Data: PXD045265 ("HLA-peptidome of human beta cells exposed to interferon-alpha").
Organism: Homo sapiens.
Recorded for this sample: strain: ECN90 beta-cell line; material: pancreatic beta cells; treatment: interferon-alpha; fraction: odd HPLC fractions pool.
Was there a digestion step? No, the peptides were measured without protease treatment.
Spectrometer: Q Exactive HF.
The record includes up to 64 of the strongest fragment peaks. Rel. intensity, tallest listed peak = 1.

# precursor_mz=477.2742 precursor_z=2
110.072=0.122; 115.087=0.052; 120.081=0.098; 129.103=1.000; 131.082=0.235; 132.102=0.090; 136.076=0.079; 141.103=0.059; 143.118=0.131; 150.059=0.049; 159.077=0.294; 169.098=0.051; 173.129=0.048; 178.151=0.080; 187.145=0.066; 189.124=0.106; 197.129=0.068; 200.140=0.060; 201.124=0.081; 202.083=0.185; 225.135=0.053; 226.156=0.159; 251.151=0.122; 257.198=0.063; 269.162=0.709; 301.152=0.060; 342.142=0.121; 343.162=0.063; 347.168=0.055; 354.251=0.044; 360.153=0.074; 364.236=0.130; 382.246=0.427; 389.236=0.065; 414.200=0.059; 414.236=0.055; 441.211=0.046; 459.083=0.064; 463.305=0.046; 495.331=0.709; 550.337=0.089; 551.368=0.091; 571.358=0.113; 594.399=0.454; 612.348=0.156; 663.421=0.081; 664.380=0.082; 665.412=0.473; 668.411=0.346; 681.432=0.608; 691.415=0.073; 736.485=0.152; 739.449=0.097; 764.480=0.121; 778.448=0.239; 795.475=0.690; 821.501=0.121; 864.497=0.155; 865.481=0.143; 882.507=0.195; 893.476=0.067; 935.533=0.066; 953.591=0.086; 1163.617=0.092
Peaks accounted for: 132.102: y1 +L; 269.162: y2 +H; 382.246: y3 +L; 495.331: y4 +I; 594.399: y5 +V; 681.432: y6 +S; 795.475: y7 +N; 882.507: y8 +S; 159.077: b2 +AS; 360.153: b4 +NS; 251.151: y2-H2O; 364.236: y3-H2O; 663.421: y6-H2O; 778.448: y7-NH3; 389.236: y7-H2O^2+; 864.497: y8-H2O; 865.481: y8-NH3; 342.142: b4-H2O; 441.211: b5-H2O; 131.082: a2; 202.083: internal-SN; 301.152: internal-NSV; 414.236: internal-NSVI; 463.305: internal-VILH; 110.072: imm(H)
Top candidate: ASNSVILHL (prob. 0.99)
Monoisotopic mass: 952.5342 Da; Error: -0.3 ppm; Share of listed intensity explained: 56%; Cleavages seen: 8 of 8; Residues whose order the peaks leave open: none